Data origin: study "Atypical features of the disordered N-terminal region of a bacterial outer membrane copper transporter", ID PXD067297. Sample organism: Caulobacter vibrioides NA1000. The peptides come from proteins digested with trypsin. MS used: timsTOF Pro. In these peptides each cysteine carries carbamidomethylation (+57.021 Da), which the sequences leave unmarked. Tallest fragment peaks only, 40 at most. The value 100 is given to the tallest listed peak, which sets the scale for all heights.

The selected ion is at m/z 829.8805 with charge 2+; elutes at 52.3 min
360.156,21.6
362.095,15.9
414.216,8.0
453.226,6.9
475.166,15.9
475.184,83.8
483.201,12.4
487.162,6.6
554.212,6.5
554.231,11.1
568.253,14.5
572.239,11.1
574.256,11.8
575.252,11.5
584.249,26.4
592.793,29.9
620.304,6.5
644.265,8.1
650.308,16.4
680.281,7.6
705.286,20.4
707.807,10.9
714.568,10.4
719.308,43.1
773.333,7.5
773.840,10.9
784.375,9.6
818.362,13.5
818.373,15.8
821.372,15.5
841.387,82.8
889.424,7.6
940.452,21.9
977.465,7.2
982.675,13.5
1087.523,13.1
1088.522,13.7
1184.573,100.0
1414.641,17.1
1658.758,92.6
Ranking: none found